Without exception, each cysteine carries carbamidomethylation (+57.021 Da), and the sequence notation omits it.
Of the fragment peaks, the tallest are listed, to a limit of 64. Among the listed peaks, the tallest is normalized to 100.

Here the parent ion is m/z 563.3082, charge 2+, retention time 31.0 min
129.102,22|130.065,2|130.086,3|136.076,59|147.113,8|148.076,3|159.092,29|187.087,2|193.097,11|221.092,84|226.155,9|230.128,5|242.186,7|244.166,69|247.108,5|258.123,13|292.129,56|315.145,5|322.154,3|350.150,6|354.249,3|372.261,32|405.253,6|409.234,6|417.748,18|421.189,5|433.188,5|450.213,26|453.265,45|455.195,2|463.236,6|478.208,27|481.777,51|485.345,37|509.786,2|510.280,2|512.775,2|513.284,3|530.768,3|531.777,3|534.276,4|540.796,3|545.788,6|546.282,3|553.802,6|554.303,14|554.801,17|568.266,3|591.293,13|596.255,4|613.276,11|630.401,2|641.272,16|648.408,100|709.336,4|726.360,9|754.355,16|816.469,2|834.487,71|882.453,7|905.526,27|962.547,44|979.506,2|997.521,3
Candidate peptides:
  YGAWYLKPK, probability 0.99
Mods: none; Chemical formula: C57H80N12O12; Error: -0.0 ppm; Measured neutral mass: 1124.602 Da
Assignments:
129.102,22 [y1-H2O]|130.065,2 [none]|130.086,3 [y1-NH3]|136.076,59 [imm. Y]|147.113,8 [y1]|148.076,3 [none]|159.092,29 [imm. W]|187.087,2 [none]|193.097,11 [a2]|221.092,84 [b2]|226.155,9 [y2-H2O]|230.128,5 [int AW-CO]|242.186,7 [int LK]|244.166,69 [y2]|247.108,5 [none]|258.123,13 [int AW]|292.129,56 [b3]|315.145,5 [int GAW]|322.154,3 [int WY-CO]|350.150,6 [int WY]|354.249,3 [y3-H2O]|372.261,32 [y3]|405.253,6 [int YLK]|409.234,6 [y6-NH3^2+]|417.748,18 [y6^2+]|421.189,5 [int AWY]|433.188,5 [none]|450.213,26 [a4]|453.265,45 [y7^2+]|455.195,2 [none]|463.236,6 [int WYL]|478.208,27 [b4]|481.777,51 [y8^2+]|485.345,37 [y4]|509.786,2 [none]|510.280,2 [none]|512.775,2 [none]|513.284,3 [none]|530.768,3 [none]|531.777,3 [none]|534.276,4 [none]|540.796,3 [none]|545.788,6 [none]|546.282,3 [none]|553.802,6 [none]|554.303,14 [precursor-H2O^2+]|554.801,17 [precursor-NH3^2+]|568.266,3 [none]|591.293,13 [none]|596.255,4 [none]|613.276,11 [a5]|630.401,2 [none]|641.272,16 [b5]|648.408,100 [y5]|709.336,4 [none]|726.360,9 [a6]|754.355,16 [b6]|816.469,2 [none]|834.487,71 [y6]|882.453,7 [b7]|905.526,27 [y7]|962.547,44 [y8]|979.506,2 [b8]|997.521,3 [none]

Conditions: Conditions of this sample: run type: standard. The spectra were recorded with HCD fragmentation. The peptides are synthetic standards.